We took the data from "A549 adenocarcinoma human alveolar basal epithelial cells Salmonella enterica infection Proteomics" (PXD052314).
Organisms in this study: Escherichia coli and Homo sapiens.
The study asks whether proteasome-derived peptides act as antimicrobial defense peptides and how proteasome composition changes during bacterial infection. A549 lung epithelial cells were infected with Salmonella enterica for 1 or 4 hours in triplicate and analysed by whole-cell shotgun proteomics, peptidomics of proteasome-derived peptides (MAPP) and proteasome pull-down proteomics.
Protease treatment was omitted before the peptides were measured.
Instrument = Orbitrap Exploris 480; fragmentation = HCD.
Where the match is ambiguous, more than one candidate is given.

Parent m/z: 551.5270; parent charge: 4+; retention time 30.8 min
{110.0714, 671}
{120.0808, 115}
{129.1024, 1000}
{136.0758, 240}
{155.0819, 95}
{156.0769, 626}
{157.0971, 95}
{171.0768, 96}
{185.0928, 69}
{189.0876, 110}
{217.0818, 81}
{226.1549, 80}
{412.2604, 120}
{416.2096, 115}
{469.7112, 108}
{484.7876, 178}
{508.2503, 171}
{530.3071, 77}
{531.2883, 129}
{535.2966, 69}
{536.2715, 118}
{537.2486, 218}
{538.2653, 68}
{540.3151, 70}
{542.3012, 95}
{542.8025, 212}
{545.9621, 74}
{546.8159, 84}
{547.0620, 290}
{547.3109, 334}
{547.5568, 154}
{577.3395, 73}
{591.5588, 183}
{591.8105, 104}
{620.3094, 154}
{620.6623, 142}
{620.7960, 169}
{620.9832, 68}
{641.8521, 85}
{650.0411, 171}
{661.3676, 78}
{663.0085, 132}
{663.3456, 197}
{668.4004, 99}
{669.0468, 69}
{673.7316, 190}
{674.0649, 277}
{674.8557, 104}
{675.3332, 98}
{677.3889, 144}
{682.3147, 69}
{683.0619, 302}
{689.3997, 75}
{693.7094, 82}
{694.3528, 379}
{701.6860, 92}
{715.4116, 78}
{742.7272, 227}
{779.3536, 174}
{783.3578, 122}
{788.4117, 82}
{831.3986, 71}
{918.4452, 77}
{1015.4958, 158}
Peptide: TDKGNNPKGYLPSHYERVQ
Match confidence: 90%
Modified residues: none | Chemical formula: C96H147N29O31 | Bond coverage: 8 of 18 | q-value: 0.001 | Protein match: Pre-mRNA-processing-splicing factor 8 (PRPF8, Q6P2Q9) | Protein positions: 2242-2260 | Observed mass: 2202.079 Da | Stretches of unproven order: T1-D2, G4-Y10, E16-Q19
What each peak is:
110.07 H immonium
136.08 Y immonium
189.09 a2
217.08 b2
416.21 y6++
508.25 y8++
531.29 y4
538.27 b10++
620.31 y16+++
663.01 y17+++
663.35 y17+++ 13C
694.35 y5
918.45 y7
1015.50 y8